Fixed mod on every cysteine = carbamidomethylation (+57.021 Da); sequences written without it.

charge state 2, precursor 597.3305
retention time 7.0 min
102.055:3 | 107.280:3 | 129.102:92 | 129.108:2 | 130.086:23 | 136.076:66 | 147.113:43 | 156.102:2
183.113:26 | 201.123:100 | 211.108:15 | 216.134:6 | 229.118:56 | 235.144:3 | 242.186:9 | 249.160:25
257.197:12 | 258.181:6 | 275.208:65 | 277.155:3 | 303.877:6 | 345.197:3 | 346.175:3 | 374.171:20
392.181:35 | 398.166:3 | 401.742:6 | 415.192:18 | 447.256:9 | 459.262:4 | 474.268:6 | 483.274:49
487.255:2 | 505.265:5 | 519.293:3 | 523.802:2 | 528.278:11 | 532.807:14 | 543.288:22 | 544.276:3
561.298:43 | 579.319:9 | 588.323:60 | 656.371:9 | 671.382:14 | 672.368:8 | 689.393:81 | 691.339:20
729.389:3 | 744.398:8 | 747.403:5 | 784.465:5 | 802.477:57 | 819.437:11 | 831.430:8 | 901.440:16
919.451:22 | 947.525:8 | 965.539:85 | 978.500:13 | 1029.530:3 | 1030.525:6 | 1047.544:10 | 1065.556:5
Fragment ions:
a(1)	102.055
y(1)-18	129.102
y(1)-17	130.086
Y immonium	136.076
y(1)	147.113
a(2)	201.123
b(2)-18	211.108
b(2)	229.118
internal IK	242.186
internal YI-28	249.160
y(2)-18	257.197
y(2)-17	258.181
y(2)	275.208
internal YI	277.155
y(6)(2+)	345.197
b(3)-18	374.171
b(3)	392.181
y(7)(2+)	401.742
internal KNGD	415.192
y(4)	447.256
y(8)-18(2+)	474.268
y(8)(2+)	483.274
b(4)-18	487.255
b(4)	505.265
internal YIKN	519.293
y(9)-18(2+)	523.802
y(9)(2+)	532.807
y(5)-18	543.288
y(5)-17	544.276
y(5)	561.298
precursor-18(2+)	588.323
y(6)-18	671.382
y(6)-17	672.368
y(6)	689.393
b(6)-18	729.389
b(6)	747.403
y(7)-18	784.465
y(7)	802.477
b(8)-18	901.440
b(8)	919.451
y(8)-18	947.525
y(8)	965.539
b(9)-18	1029.530
b(9)-17	1030.525
b(9)	1047.544
Best match: EVYIKNGDKK (99%)
PTMs: none
Chemical formula: C53H88N14O17
Calculated monoisotopic mass: 1192.6452 Da
Backbone bonds with an ion: 8 of 9
Protein: Complement factor B (CFB, P00751)
Protein's organism: Homo sapiens
Order taken from the database: G7-D8

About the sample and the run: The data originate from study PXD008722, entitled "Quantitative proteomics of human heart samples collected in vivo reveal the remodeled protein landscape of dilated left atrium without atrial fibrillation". Sample origin: Homo sapiens. Sample conditions: material: right atrium biopsy; clinical group: mitral valve regurgitation; fraction: 1. The digesting enzyme was trypsin. Acquired on Q Exactive with HCD.